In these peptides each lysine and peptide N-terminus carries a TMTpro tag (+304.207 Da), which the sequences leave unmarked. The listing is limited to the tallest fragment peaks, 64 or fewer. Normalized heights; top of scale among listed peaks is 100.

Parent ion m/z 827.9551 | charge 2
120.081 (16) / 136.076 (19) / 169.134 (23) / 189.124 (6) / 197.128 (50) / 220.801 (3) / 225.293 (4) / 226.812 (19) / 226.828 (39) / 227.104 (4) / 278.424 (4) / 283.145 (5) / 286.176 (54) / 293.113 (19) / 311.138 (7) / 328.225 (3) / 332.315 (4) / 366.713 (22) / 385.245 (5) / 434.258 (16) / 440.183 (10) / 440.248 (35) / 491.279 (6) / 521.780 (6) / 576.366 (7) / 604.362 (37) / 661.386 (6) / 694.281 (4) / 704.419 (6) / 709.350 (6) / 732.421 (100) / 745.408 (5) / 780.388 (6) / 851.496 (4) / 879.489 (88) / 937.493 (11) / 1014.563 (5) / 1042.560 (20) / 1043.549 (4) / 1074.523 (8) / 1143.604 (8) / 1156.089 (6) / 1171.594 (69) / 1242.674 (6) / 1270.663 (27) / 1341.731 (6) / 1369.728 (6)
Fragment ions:
mz,ion
732.421,b(4)
879.489,b(5)
1171.594,b(7)
286.176,y(3)
197.128,int(VP)
604.362,b(3)
1270.663,b(8)
169.134,int(VP-28)
1042.560,b(6)
136.076,Imm-Y
293.113,int(YE)
120.081,Imm-F
434.258,b(1)
440.183,int(FYE)
1143.604,a(7)
576.366,a(3)
311.138,int(FY)
1369.728,b(9)
1242.674,a(8)
189.124,y(2)
1341.731,a(9)
491.279,b(2)
283.145,int(FY-28)
1014.563,a(6)
385.245,y(4)
851.496,a(5)
Peptide: EGLQFYEVVPVA
Match probability: 0.99
Molecular formula: C72[13C]7H120N14[15N]2O22 | Calculated mass: 1653.8939 Da | Explained intensity: 75% | Measured neutral mass: 1653.896 Da | Termini: one end was not made by the enzyme | Order taken from the database: V11-A12

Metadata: The digesting enzyme was trypsin. The peptides were measured on Orbitrap Fusion Lumos.